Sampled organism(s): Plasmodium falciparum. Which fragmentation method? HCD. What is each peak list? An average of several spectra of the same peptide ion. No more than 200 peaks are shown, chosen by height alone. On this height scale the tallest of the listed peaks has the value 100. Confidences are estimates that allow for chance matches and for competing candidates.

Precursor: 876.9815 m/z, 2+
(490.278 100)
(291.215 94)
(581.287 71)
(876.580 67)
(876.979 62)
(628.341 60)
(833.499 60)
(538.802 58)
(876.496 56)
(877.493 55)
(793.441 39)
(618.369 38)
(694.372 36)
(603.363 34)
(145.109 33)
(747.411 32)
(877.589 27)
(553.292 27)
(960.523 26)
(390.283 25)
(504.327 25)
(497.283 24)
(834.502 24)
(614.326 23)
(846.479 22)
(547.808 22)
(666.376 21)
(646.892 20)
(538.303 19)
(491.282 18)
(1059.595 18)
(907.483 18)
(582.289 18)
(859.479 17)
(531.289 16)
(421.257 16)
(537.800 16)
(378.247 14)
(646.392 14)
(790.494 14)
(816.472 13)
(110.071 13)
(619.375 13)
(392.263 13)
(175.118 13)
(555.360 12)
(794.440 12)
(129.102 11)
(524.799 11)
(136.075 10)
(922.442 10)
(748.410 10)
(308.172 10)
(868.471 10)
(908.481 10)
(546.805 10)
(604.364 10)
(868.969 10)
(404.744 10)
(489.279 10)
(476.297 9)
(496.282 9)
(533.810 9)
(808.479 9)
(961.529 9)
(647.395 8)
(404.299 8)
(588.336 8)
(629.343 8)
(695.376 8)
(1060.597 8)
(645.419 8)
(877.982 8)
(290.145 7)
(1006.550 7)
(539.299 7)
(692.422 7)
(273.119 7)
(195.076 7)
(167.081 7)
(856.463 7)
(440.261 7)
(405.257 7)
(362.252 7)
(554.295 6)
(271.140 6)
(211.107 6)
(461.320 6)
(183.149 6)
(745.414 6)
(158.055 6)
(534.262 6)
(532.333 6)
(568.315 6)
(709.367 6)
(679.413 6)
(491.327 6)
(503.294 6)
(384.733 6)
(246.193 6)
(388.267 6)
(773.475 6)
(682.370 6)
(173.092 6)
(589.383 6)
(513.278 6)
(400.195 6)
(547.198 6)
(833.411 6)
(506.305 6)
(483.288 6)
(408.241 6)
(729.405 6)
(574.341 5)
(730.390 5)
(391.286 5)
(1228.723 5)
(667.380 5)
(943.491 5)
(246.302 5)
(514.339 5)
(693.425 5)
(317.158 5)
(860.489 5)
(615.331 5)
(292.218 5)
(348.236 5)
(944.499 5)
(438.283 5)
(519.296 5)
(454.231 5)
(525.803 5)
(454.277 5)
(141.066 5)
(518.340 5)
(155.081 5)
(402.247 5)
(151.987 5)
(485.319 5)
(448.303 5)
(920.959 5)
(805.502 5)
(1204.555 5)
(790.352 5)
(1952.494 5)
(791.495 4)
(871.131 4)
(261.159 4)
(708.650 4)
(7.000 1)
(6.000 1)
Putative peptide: [+144.1021]-YLC[+57.0215]IVNVENNVK[+144.1021] (prob. 0.99)
Modified residues: an iTRAQ 4-plex tag on the N-terminus, carbamidomethylation on C3 and an iTRAQ 4-plex tag on K12
Molecular formula: C72[13C]6H129N19[15N]2O22S
Theoretical neutral mass: 1751.9484 Da
Order not fixed by the main ion series: none
Fragment assignments: 291.215 (y1+) | 390.283 (y2+) | 504.327 (y3+) | 618.369 (y4+) | 747.411 (y5+) | 846.479 (y6+) | 960.523 (y7+) | 1059.595 (y8+) | 308.172 (b1+) | 421.257 (b2+) | 581.287 (b3+) | 694.372 (b4+) | 793.441 (b5+) | 907.483 (b6+) | 1006.550 (b7+) | 729.405 (y5-H2O+) | 730.390 (y5-NH3+) | 943.491 (y7-NH3+) | 553.292 (a3+) | 666.376 (a4+) | 868.471 (p-NH3++) | 876.979 (p++) | 136.075 (imm Y) | 145.109 (cleaved tag) | 292.218 (y1+ isotope) | 391.286 (y2+ isotope) | 554.295 (a3+ isotope) | 582.289 (b3+ isotope) | 619.375 (y4+ isotope) | 667.380 (a4+ isotope) | 695.376 (b4+ isotope) | 748.410 (y5+ isotope) | 794.440 (b5+ isotope) | 868.969 (p-NH3++ isotope) | 877.493 (p++ isotope) | 877.982 (p++ 2nd isotope) | 908.481 (b6+ isotope) | 944.499 (y7-NH3+ isotope) | 961.529 (y7+ isotope) | 1060.597 (y8+ isotope)